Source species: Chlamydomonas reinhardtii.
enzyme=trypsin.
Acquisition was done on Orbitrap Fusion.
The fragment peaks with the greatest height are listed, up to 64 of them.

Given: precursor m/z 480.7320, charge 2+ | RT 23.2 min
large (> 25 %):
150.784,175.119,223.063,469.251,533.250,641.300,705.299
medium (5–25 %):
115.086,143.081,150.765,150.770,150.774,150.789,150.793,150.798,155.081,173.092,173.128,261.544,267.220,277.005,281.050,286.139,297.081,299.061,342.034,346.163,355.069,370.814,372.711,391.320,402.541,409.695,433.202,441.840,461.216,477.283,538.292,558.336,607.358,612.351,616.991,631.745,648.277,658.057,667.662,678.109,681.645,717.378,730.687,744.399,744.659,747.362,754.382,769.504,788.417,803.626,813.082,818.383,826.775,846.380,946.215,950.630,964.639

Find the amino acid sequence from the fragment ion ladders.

With a charge of 2+, the precursor at m/z 480.7320 amounts to 959.449 Da as a neutral molecule.

y series, C-terminal end first, starting from the mass of water plus a proton (19.018):
y1 175.119: +156.101 = R
y(n) 533.250: +358.131 = a stretch that the mass alone does not identify
y(n) 648.277: +115.027 = D
y(n) 705.299: +57.022 = G
y(n) 818.383: +113.084 = L/I
The gap from the last y ion to the whole peptide (MH+) is 142.07, which corresponds to tentatively A + A

Result: (142.07 Da)LGD(358.131 Da)R, incomplete where a mass is shown. Each L may be isoleucine.

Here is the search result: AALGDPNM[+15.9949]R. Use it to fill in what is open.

AA weighs 142.074, for the gap of 142.07.
PNM[+15.9949] weighs 358.131, for the gap of 358.131.
Peptide mass: 959.449 Da (calculated).

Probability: 99%
Peak identities:
| m/z | ion |
|---|---|
| 175.119 | y1 |
| 533.250 | y4 |
| 648.277 | y5 |
| 705.299 | y6 |
| 818.383 | y7 |
| 409.695 | y7^2+ |
| 143.081 | b2 |
| 469.251 | y4-CH4SO |
| 641.300 | y6-CH4SO |
| 754.382 | y7-CH4SO |
| 115.086 | a2 |
| 286.139 | int. LGD |